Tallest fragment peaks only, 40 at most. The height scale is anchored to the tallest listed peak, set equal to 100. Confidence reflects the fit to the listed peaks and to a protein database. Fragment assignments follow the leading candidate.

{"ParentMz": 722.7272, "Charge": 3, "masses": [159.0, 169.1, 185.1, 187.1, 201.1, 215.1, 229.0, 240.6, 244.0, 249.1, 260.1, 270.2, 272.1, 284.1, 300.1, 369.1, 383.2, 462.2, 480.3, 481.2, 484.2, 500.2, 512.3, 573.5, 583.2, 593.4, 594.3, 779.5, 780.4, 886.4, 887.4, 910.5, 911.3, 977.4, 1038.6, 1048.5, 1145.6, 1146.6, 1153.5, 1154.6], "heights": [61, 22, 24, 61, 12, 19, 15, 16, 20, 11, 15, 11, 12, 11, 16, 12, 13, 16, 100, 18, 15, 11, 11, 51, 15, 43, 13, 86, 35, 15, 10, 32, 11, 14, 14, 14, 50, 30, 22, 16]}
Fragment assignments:
| m/z | ion |
|---|---|
| 480.3 | y(4) |
| 779.5 | y(6) |
| 159.0 | imm(W) |
| 187.1 | a(2) |
| 593.4 | y(5) |
| 780.4 | y(6) iso1 |
| 910.5 | y(7) |
| 185.1 | y(1) |
| 1153.5 | y(9) |
| 215.1 | b(2) |
| 481.2 | y(4) iso1 |
| 1154.6 | y(9) iso1 |
| 240.6 | y(4)^2 |
| 462.2 | y(4)-H2O |
| 583.2 | b(5)-H2O |
| 484.2 | b(4)-H2O |
| 1038.6 | y(8) |
| 594.3 | y(5) iso1 |
| 383.2 | y(3) or b(3)-H2O |
| 201.1 | b(3)^2 |
| 284.1 | y(2) |
| 911.3 | y(7) iso1 |
Candidates, best first: {"TLWTVLDAIDQMWLPVVR[+10.0083]": 0.99}
Modified residues: a heavy SILAC label on R18
Calculated monoisotopic mass: 2165.1583 Da
Precursor mass error: +0.7 ppm
Measured neutral mass: 2165.160 Da
Residues whose order the peaks leave open: T1-L2, T4-I9, P15-V16

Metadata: The sample was taken from Homo sapiens. What were the spectra measured on? Orbitrap Fusion. Fragment tolerance: 0.5 m/z.